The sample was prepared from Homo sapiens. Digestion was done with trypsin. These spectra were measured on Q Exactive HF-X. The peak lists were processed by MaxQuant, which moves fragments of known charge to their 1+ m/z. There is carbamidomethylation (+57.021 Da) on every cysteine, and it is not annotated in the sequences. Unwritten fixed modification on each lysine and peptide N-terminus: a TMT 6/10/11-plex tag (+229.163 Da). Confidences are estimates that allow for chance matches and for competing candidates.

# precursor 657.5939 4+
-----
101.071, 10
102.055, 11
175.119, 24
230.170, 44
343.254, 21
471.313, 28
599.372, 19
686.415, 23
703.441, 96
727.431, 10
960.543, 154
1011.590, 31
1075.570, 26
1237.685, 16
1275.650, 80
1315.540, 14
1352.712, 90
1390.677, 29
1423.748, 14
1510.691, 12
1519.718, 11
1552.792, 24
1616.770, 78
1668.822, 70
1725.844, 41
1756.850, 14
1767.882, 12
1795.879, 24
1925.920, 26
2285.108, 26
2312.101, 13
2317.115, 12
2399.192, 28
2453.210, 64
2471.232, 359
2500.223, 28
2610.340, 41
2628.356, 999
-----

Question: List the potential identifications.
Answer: LQQQQRPEDAEDGAEGGGKR
Assignment confidence: secure

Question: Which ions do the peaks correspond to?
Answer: 960.543 [y8], 703.441 [y5], 1352.712 [b9], 1275.650 [y11], 1616.770 [y14], 230.170 [intact tag], 1011.590 [b6], 1390.677 [y12], 471.313 [b2], 1075.570 [y9], 2285.108 [y19], 1552.792 [b11], 1795.879 [b14], 175.119 [y1], 686.415 [y5-17], 343.254 [b1], 599.372 [b3], 1237.685 [b8], 1423.748 [b10], 1767.882 [a14], 102.055 [E immonium], 1519.718 [y13], 727.431 [b4], 101.071 [Q immonium]